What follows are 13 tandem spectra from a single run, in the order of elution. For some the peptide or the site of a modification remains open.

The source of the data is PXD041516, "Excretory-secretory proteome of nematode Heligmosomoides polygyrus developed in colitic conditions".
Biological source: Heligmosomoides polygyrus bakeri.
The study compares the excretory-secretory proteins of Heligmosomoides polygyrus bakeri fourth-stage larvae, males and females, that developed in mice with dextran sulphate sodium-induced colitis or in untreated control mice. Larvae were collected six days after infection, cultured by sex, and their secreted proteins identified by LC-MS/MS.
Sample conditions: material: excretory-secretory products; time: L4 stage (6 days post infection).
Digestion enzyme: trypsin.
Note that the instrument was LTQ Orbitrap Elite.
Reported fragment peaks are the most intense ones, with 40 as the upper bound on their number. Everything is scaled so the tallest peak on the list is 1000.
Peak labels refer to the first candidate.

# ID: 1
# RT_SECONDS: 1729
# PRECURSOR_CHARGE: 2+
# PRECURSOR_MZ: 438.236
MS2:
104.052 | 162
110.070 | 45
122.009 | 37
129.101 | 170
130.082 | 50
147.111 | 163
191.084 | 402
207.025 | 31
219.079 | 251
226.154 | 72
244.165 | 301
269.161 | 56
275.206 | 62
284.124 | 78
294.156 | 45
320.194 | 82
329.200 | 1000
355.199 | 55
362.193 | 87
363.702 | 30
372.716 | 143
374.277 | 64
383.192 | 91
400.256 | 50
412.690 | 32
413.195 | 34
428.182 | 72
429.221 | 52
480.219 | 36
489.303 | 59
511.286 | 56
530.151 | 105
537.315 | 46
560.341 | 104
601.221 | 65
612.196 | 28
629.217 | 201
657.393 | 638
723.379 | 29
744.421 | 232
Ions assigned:
147.111  y1
275.206  y2
374.277  y3
489.303  y4
560.341  y5
657.393  y6
329.200  y6²⁺
744.421  y7
372.716  y7²⁺
219.079  b2
129.101  y1-H2O
320.194  y6-H2O²⁺
191.084  a2
284.124  PAD internal
383.192  PADV internal
511.286  PADVK internal
104.052  imm. M
Possible identities:
* MSPADVKK (prob. 99%)
Calculated monoisotopic mass: 874.4582 Da
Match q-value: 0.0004
Stretches of unproven order: none

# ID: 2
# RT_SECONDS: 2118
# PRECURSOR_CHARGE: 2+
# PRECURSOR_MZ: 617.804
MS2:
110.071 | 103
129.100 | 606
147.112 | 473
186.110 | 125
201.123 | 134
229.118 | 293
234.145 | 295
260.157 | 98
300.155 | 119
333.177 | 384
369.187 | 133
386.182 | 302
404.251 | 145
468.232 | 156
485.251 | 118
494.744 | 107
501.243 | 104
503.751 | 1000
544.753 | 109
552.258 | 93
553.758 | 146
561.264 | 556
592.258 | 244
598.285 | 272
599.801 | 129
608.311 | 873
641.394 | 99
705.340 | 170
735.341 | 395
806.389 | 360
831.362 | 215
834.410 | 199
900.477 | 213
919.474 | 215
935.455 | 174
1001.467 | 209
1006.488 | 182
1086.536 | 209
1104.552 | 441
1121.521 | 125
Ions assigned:
147.112  y1
234.145  y2
404.251  y4
598.285  y6
735.341  y7
834.410  y8
935.455  y9
468.232  y9²⁺
1006.488  y10
503.751  y10²⁺
1121.521  y11
561.264  y11²⁺
229.118  b2
300.155  b3
831.362  b8
1001.467  b10
501.243  b10²⁺
544.753  b11²⁺
494.744  y10-H2O²⁺
552.258  y11-H2O²⁺
201.123  a2
110.071  imm. H
Possible identities:
* LDATVHGDVASK + a sodium ion in place of a proton (+21.982 Da) (site open) (prob. 90%)

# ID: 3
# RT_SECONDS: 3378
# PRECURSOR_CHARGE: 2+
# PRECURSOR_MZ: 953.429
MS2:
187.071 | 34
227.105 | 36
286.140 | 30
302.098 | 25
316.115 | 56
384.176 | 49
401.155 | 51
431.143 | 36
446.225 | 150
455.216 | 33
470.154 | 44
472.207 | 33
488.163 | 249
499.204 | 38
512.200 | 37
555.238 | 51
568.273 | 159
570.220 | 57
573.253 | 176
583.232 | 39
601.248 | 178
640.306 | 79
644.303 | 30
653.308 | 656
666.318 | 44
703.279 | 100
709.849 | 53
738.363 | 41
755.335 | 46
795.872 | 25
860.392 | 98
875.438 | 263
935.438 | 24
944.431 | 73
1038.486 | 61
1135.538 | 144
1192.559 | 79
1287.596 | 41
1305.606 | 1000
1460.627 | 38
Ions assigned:
446.225  y4
640.306  y6
755.335  y7
1038.486  y10
1135.538  y11
568.273  y11²⁺
1192.559  y12
1305.606  y13
653.308  y13²⁺
709.849  y14²⁺
738.363  y15²⁺
795.872  y16²⁺
860.392  y17²⁺
187.071  b2
316.115  b3
431.143  b4
488.163  b5
601.248  b6
1460.627  b15
1287.596  y13-H2O
644.303  y13-H2O²⁺
470.154  b5-H2O
583.232  b6-H2O
573.253  a6
944.431  parent-H2O²⁺
286.140  DGL internal
302.098  EDG internal
Possible identities:
* DAEDGLP[+15.9949]GPP[+15.9949]GLDGHP[+15.9949]GEK (prob. 75%)
* something else (prob. 25%)

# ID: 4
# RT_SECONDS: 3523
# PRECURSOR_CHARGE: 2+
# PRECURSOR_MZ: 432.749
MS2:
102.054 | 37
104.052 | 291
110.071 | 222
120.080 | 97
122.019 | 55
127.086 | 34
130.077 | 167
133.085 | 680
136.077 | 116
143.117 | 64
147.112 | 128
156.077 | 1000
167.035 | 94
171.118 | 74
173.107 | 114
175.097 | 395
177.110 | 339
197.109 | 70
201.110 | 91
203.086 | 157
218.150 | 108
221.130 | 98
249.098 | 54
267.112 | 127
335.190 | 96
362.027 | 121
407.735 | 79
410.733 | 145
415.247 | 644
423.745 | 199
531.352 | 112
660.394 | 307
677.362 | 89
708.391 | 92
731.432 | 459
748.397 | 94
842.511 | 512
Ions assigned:
147.112  y1
531.352  y4
660.394  y5
731.432  y6
203.086  b2
102.054  imm. E
104.052  imm. M
Possible identities:
* MAEKKQK isolated at M+2 (prob. 95%)
Calculated monoisotopic mass: 861.4742 Da
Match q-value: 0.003
Stretches of unproven order: K4-Q6

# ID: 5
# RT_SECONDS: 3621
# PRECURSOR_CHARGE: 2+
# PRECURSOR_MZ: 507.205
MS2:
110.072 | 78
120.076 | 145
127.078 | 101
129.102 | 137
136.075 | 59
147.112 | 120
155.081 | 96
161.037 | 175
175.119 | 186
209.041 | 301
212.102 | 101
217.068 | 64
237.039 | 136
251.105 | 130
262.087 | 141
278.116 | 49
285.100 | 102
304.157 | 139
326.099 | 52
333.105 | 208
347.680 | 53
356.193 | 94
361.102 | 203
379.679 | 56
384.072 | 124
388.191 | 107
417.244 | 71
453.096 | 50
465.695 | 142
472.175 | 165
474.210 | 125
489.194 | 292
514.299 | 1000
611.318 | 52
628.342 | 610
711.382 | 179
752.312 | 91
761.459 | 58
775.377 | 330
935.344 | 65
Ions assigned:
175.119  y1
304.157  y2
417.244  y3
514.299  y4
628.342  y5
775.377  y6
388.191  y6²⁺
237.039  b2
384.072  b3
611.318  y5-NH3
711.382  y6-CH4SO
356.193  y6-CH4SO²⁺
379.679  y6-NH3²⁺
209.041  a2
474.210  parent-CH4SO²⁺
212.102  NP internal
262.087  M[+15.9949]N internal
Possible identities:
* SC[+45.9877]M[+15.9949]NPLER isolated at M+2 (prob. 90%)
Calculated monoisotopic mass: 1010.3984 Da
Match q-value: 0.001
Stretches of unproven order: S1-C2

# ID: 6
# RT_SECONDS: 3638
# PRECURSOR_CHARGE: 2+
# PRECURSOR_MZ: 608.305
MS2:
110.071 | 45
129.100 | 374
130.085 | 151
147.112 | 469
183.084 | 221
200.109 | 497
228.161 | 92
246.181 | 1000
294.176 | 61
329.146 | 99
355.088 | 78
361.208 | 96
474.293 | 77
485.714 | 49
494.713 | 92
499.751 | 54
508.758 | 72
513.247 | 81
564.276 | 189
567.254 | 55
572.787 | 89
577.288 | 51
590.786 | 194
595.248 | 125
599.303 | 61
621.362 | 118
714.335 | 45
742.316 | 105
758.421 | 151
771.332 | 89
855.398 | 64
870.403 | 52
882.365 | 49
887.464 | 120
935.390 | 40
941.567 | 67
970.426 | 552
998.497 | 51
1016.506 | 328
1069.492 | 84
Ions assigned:
147.112  y1
246.181  y2
361.208  y3
474.293  y4
621.362  y5
758.421  y6
887.464  y7
1016.506  y8
508.758  y8²⁺
572.787  y9²⁺
329.146  b3
595.248  b5
742.316  b6
855.398  b7
970.426  b8
485.714  b8²⁺
1069.492  b9
130.085  y1-NH3
998.497  y8-H2O
499.751  y8-H2O²⁺
564.276  y9-NH3²⁺
567.254  a5
599.303  parent-H2O²⁺
513.247  HFLD internal
110.071  imm. H
Possible identities:
* AQEEHFLDVK (prob. 99%)
Calculated monoisotopic mass: 1214.5932 Da
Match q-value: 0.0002
Stretches of unproven order: none

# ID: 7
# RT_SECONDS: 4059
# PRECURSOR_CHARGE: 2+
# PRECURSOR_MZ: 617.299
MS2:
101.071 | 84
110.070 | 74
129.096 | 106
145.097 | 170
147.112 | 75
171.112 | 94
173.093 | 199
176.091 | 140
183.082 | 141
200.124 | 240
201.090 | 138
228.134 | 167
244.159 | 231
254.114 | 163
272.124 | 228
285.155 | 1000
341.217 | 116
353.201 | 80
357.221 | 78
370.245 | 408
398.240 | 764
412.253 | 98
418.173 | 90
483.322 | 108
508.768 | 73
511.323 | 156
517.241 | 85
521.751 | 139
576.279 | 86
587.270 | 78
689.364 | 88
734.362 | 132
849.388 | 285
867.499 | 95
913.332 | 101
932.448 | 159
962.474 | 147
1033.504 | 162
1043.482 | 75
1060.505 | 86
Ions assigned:
734.362  y6
849.388  y7
962.474  y8
1033.504  y9
272.124  b3
587.270  b6
254.114  b3-H2O
173.093  a2
Possible identities:
* [+26.0157]-SSALDSMNNIR (prob. 85%)
* something else (prob. 15%)
Calculated monoisotopic mass: 1232.5819 Da
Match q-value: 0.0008
Stretches of unproven order: S1-S2, M7-R11

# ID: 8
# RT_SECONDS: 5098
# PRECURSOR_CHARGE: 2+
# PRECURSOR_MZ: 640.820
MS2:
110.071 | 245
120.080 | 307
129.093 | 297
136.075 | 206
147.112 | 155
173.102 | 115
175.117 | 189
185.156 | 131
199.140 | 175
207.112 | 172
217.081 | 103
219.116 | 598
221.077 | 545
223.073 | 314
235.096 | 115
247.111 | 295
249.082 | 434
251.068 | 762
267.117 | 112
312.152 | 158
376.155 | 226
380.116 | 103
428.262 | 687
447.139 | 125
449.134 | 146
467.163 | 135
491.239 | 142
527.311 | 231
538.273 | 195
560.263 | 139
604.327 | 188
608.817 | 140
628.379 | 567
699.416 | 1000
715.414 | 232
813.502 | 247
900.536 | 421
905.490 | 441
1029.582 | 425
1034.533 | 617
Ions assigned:
175.117  y1
491.239  y4
604.327  y5
905.490  y8
1034.533  y9
247.111  b2
376.155  b3
219.116  a2
Possible identities:
* M[+15.9949]VESTIINMAR (prob. 99%)
Calculated monoisotopic mass: 1279.6264 Da
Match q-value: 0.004
Stretches of unproven order: M1-V2, S4-I6, N8-A10

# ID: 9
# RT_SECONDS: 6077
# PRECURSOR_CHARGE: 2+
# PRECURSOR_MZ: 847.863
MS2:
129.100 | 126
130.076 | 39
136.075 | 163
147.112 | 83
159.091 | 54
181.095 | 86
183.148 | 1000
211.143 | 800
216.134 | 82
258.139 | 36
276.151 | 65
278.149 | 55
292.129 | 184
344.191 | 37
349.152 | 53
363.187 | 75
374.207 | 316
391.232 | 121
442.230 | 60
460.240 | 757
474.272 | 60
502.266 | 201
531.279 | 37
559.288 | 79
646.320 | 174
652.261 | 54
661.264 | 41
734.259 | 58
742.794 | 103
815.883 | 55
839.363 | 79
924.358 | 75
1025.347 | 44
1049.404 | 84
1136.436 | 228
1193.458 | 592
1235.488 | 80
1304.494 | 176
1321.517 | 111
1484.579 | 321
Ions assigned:
147.112  y1
363.187  y3
460.240  y4
646.320  y5
924.358  y7
1136.436  y9
1193.458  y10
1321.517  y11
661.264  y11²⁺
1484.579  y12
742.794  y12²⁺
211.143  b2
374.207  b3
502.266  b4
559.288  b5
1049.404  b9
1235.488  b10
442.230  y4-H2O
1304.494  y11-NH3
652.261  y11-H2O²⁺
183.148  a2
474.272  a4
292.129  YQ internal
349.152  YQG internal
136.075  imm. Y
159.091  imm. W
Possible identities:
* PIYQGPDC[+45.9877]EWPSEK (prob. 99%)
Calculated monoisotopic mass: 1693.7116 Da
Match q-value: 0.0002
Stretches of unproven order: P1-I2, P6-D7, C8-E9, S12-E13

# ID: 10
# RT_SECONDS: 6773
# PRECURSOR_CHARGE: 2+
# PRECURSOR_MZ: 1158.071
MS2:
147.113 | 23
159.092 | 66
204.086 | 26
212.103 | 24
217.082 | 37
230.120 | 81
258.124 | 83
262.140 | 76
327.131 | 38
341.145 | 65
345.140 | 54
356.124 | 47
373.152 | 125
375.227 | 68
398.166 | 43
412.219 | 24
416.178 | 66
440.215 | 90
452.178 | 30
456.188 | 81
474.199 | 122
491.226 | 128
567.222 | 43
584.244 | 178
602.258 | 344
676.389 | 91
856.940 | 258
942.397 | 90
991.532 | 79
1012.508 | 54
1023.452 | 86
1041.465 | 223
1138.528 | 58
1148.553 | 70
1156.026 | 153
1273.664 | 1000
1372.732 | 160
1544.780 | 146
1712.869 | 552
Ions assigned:
147.113  y1
262.140  y2
375.227  y3
676.389  y6
991.532  y9
1273.664  y12
1372.732  y13
1544.780  y15
1712.869  y17
856.940  y17²⁺
258.124  b2
373.152  b3
474.199  b4
602.258  b5
942.397  b9
1041.465  b10
1138.528  b11
456.188  b4-H2O
584.244  b5-H2O
1023.452  b10-H2O
1148.553  parent-H2O²⁺
217.082  DT internal
327.131  DTQ-H2O internal
341.145  PAGD internal
345.140  DTQ internal
416.178  ADTQ internal
440.215  PAGDV internal
159.092  imm. W
Possible identities:
* WADTQPAGDVPGQSDITSLIDK isolated at M+1 (prob. 99%)
Calculated monoisotopic mass: 2313.1125 Da
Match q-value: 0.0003
Stretches of unproven order: W1-A2, P6-A7, G8-D9, G12-Q13, S14-I16, T17-L19

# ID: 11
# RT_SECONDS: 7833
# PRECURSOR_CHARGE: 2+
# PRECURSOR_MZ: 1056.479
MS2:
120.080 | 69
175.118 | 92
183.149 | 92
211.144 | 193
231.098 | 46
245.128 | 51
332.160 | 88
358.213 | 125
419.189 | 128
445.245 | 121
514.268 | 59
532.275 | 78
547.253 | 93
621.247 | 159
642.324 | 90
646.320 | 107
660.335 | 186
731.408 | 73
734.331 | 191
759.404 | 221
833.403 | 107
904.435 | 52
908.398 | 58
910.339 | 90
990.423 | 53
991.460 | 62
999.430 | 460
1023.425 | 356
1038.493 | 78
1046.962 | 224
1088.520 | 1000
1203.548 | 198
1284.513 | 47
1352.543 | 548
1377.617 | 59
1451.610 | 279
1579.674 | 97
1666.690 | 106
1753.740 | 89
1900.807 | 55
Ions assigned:
175.118  y1
419.189  y3
621.247  y5
734.331  y6
833.403  y7
904.435  y8
991.460  y9
1088.520  y10
1203.548  y11
1352.543  y12
1451.610  y13
1579.674  y14
1666.690  y15
1753.740  y16
1900.807  y17
999.430  y18²⁺
211.144  b2
358.213  b3
445.245  b4
532.275  b5
660.335  b6
759.404  b7
908.398  b8
1023.425  b9
1377.617  b13
990.423  y18-H2O²⁺
514.268  b5-H2O
642.324  b6-H2O
183.149  a2
731.408  a7
1046.962  parent-H2O²⁺
245.128  PF internal
332.160  PFS internal
547.253  PFSSQ internal
646.320  PFSSQV internal
120.080  imm. F
Possible identities:
* LPFSSQVC[+45.9877]DPSAVLSDEDR isolated at M+1 (prob. 99%)
Calculated monoisotopic mass: 2109.9347 Da
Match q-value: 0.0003
Stretches of unproven order: S15-D16, E17-D18

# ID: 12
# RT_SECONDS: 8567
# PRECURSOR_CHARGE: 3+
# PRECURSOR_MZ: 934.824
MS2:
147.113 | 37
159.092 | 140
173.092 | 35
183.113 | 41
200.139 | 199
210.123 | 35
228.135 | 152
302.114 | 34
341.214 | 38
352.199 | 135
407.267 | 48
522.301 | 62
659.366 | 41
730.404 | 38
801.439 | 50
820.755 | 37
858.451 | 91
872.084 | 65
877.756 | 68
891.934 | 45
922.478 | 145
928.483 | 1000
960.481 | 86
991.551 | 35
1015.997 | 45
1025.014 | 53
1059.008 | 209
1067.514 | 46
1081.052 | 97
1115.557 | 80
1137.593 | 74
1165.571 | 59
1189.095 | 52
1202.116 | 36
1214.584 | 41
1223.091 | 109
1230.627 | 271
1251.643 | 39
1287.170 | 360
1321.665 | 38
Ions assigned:
147.113  y1
407.267  y3
991.551  y8
1321.665  y11
960.481  y16²⁺
1081.052  y18²⁺
1137.593  y19²⁺
1202.116  y20²⁺
1230.627  y21²⁺
820.755  y21³⁺
1287.170  y22²⁺
858.451  y22³⁺
228.135  b2
1015.997  y17-NH3²⁺
210.123  b2-H2O
1025.014  b18-H2O²⁺
1189.095  b21-NH3²⁺
200.139  a2
928.483  parent-NH3³⁺
Possible identities:
* QVIGEILQHADKFNTDQEVLDFLK isolated at M+2 (prob. 99%)
Calculated monoisotopic mass: 2799.4443 Da
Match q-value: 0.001
Stretches of unproven order: Q1-V2, L7-Q8, H9-F13, N14-D16, Q17-D21, F22-L23

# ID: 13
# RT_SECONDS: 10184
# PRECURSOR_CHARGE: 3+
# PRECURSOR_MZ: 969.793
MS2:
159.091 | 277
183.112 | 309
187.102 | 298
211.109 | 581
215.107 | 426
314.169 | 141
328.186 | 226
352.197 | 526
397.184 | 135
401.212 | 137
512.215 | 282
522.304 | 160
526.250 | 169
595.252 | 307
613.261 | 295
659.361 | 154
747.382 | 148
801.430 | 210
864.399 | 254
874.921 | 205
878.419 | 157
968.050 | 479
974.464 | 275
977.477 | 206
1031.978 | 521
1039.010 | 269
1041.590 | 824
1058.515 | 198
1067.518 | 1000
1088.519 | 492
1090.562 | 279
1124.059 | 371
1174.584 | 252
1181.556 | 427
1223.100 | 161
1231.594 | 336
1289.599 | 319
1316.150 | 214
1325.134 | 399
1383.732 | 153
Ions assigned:
874.921  y16²⁺
974.464  y18²⁺
1031.978  y19²⁺
1088.519  y20²⁺
1181.556  y21²⁺
1289.599  y23²⁺
215.107  b2
328.186  b3
526.250  b5-H2O
159.091  imm. W
Possible identities:
* DVLSEWLDAQFGGEVNDHSVFDNLAK isolated at M+2 (prob. 90%)
Calculated monoisotopic mass: 2904.3566 Da
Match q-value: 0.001
Stretches of unproven order: D1-V2, S4-E5, A9-Q10, F11-K26